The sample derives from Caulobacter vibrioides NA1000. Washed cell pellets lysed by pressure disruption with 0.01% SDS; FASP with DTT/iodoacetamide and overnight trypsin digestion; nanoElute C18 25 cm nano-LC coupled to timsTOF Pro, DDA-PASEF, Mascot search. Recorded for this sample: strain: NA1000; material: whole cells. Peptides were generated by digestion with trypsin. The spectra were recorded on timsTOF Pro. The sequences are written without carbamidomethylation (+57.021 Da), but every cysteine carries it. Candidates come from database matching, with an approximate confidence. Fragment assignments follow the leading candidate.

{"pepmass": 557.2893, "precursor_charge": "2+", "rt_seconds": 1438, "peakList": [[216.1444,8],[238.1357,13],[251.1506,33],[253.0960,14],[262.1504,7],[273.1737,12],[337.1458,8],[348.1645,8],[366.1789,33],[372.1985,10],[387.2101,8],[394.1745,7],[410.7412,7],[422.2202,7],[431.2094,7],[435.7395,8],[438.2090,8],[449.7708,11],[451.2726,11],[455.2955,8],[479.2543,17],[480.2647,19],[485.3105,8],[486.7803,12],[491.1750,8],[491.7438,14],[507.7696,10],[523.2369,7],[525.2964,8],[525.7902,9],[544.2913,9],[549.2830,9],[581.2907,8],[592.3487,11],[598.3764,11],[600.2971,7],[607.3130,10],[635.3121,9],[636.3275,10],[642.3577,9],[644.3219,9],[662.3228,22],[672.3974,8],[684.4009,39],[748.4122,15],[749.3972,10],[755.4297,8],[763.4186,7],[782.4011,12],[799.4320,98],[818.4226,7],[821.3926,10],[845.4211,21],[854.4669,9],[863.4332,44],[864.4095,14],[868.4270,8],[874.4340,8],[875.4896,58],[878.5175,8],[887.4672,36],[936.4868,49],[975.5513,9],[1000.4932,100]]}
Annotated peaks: y6 (748.4122); y7 +D (863.4332); y8 +H (1000.4932); b2 +LH (251.1506); b3 +D (366.1789); b5 +LI (592.3487); b7 +EM[+15.9949] (868.4270); y7-CH4SO (799.4320); y7-H2O (845.4211); y8-H2O++ (491.7438); b3-H2O (348.1645); precursor-CH4SO++ (525.2964)
Assignment: LHDLIEM[+15.9949]AR
Match probability: 99%
Also possible: none
Elemental formula: C47H80N14O15S
Mass error: -0.7 ppm
Explained intensity: 38%
Cleavages seen: 5 of 8
Order taken from the database: E6-M7, A8-R9